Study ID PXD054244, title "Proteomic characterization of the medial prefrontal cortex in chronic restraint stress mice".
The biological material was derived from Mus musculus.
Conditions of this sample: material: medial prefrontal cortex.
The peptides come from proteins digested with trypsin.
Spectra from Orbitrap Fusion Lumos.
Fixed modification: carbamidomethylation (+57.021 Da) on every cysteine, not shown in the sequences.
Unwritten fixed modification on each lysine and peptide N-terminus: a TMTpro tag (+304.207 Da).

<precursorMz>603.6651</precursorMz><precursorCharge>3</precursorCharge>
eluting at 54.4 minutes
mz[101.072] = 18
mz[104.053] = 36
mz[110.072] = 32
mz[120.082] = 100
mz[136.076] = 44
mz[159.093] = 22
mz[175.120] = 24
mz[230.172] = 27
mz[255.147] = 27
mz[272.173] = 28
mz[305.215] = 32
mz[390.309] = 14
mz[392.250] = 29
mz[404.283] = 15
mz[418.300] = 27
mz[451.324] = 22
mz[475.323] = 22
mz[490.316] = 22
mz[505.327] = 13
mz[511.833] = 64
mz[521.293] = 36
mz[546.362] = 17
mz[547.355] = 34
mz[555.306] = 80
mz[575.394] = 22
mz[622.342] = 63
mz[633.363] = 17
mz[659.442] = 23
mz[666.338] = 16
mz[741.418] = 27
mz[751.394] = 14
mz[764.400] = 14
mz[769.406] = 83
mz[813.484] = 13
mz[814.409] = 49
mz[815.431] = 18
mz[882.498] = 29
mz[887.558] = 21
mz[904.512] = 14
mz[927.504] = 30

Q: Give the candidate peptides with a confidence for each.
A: SETFLLMQPWPR
Chance of being right: 0.99

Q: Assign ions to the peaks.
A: 175.120: y1, 272.173: y2, 555.306: y4, 814.409: y6, 927.504: y7, 392.250: b1, 521.293: b2, 622.342: b3, 769.406: b4, 882.498: b5, 255.147: y2-NH3, 666.338: y5-NH3, 751.394: b4-H2O, 741.418: a4, 101.072: immonium Q, 104.053: immonium M, 120.082: immonium F, 159.093: immonium W, 305.215: cleaved tag

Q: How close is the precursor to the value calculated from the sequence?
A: Calculated m/z 603.6611 implies an error of +6.6 ppm.

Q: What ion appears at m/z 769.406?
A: The peak at m/z 769.406 is assigned to b4, which represents the first 4 residues (SETF), charge 1+.

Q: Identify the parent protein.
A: Transmembrane protein 132A (Tmem132a, Q922P8), residues 74 to 85.

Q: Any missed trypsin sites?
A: No, none.